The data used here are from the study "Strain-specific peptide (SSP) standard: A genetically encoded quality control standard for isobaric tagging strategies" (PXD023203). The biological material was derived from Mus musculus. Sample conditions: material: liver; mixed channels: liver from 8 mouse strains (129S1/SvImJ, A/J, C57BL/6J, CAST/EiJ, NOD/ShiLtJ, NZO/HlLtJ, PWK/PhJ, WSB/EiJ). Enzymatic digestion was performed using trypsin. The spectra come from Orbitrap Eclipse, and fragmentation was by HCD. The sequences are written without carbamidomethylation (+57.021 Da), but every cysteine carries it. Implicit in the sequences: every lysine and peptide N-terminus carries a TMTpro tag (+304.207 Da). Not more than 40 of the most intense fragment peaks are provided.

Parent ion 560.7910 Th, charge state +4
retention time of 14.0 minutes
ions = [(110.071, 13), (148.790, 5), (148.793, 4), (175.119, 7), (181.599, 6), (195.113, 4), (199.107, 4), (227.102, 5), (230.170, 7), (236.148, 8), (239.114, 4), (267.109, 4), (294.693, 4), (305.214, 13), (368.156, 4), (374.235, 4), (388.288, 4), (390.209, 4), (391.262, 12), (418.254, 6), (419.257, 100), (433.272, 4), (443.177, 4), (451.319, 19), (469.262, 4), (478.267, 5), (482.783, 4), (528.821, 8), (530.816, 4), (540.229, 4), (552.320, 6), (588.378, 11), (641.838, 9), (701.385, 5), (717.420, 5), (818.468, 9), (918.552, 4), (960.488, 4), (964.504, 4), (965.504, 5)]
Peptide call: NPPETDPTEHTEHK - high, 99%
Mods: only the fixed ones
Formula: C84[13C]14H152N22[15N]4O33
Calculated mass: 2239.1366 Da
Error: -0.8 ppm
Backbone bonds with an ion: 7 of 13
Species: Mus musculus
Measured neutral mass: 2239.135 Da
Order not fixed by the main ion series: P2-D6, P7-E9
Annotated peaks:
- 419.257: b1
- 451.319: y1
- 305.214: tag ion
- 110.071: imm(H)
- 391.262: a1
- 588.378: y2
- 641.838: y8^2
- 818.468: y4
- 227.102: internal-PE
- 717.420: y3
- 478.267: y5^2
- 267.109: internal-EH
- 294.693: y2^2
- 368.156: internal-TEH
- 239.114: internal-HT
- 199.107: internal-PT
- 195.113: internal-PP
- 469.262: y5-H2O^2
- 443.177: internal-PETD
- 540.229: internal-PPETD